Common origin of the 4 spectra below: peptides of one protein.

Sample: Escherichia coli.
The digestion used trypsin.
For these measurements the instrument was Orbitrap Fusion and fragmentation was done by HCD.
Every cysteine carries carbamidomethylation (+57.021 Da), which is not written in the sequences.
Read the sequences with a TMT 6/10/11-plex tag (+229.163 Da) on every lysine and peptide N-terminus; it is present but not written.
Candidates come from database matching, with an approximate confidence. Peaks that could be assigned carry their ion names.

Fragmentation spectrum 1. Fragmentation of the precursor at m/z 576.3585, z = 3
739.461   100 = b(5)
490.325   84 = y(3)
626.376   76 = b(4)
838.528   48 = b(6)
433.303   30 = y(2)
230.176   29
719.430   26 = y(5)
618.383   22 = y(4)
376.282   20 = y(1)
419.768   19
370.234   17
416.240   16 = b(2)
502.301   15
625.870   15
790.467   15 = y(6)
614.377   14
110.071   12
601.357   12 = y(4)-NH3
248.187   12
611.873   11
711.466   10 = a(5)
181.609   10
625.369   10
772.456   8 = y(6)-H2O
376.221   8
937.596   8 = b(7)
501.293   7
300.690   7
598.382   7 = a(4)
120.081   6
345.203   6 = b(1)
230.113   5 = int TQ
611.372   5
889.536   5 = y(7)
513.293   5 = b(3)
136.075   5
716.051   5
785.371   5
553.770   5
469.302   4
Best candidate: DAPLIVVATQGGK
Match confidence: firm, 99%
Runners-up: none

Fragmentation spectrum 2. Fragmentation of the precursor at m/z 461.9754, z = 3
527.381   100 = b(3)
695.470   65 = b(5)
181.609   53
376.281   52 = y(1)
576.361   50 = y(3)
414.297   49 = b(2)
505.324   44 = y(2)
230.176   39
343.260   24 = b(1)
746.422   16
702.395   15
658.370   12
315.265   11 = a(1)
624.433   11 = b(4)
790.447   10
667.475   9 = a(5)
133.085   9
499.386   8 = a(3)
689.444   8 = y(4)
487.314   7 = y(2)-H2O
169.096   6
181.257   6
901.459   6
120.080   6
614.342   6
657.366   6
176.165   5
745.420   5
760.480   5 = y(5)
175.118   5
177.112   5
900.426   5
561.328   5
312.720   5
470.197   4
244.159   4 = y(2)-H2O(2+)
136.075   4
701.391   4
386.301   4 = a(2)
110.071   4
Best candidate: IALPALAEK
Match confidence: firm, 99%
Runners-up: none

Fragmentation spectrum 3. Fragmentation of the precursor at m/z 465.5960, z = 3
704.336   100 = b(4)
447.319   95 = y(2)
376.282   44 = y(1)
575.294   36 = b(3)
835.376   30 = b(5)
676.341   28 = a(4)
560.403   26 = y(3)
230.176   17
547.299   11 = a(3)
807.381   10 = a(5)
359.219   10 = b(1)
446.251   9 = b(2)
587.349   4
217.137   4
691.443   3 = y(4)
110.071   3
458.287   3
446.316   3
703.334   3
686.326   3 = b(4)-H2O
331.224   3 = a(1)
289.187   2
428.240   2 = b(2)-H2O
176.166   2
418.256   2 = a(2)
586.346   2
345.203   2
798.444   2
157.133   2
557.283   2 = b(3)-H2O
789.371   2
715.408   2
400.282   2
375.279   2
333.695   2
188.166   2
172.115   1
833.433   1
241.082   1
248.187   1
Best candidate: ESEEMLAK
Match confidence: firm, 99%
Runners-up: none

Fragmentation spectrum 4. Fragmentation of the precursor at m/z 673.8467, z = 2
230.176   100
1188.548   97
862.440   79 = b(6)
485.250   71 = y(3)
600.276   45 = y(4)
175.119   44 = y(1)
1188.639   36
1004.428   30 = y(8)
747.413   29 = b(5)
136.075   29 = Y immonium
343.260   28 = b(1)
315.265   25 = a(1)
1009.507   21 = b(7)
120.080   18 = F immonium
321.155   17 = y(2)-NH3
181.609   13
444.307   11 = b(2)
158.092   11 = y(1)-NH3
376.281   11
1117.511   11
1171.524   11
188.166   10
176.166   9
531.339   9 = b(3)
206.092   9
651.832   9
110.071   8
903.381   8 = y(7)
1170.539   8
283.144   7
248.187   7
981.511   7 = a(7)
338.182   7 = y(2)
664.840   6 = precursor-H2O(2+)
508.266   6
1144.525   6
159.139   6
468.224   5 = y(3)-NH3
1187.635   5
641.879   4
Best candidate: ITSTDDFYR
Match confidence: firm, 99%
Runners-up: none

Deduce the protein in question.
Pyruvate kinase I (pykF, P0AD62).

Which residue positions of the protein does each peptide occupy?
ESEEMLAK (15-22), IALPALAEK (165-173), DAPLIVVATQGGK (370-382), ITSTDDFYR (423-431).

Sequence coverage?
39 of 470 residues covered (8%).